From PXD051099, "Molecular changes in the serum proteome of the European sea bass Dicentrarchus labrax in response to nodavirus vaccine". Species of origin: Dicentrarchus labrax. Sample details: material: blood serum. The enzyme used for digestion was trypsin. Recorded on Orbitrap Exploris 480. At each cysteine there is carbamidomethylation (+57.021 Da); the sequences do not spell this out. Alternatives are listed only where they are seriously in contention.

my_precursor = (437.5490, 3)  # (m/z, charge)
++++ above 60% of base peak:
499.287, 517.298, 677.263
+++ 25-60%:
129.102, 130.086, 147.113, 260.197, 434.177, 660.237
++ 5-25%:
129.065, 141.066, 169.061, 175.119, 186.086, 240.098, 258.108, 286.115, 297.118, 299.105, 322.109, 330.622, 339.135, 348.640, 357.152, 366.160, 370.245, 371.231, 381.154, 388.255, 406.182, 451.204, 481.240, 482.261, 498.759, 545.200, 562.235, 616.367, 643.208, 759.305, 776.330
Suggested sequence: EGQHQDVEQLK
Est. probability: 99%
Calculated mass: 1309.6262 Da
Error: -0.8 ppm
Bond coverage: 6 of 10
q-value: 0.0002
Protein match: Saxitoxin and tetrodotoxin-binding protein 1 (A0A8C4IPC3)
Position in protein: 154-164
Protein's organism: Dicentrarchus labrax
Measured neutral mass: 1309.625 Da
Assigned peaks: 147.113 [y1] | 260.197 [y2] | 388.255 [y3] | 517.298 [y4] | 616.367 [y5] | 498.759 [y8^2] | 129.102 [y1-H2O] | 130.086 [y1-NH3] | 370.245 [y3-H2O] | 371.231 [y3-NH3] | 499.287 [y4-H2O] | 169.061 [b2-H2O] | 297.118 [b3-H2O] | 434.177 [b4-H2O] | 562.235 [b5-H2O] | 677.263 [b6-H2O] | 339.135 [b6-H2O^2] | 776.330 [b7-H2O] | 186.086 [internal GQ] | 240.098 [internal EQ-H2O] | 258.108 [internal EQ] | 381.154 [internal HQD] | 451.204 [internal GQHQ]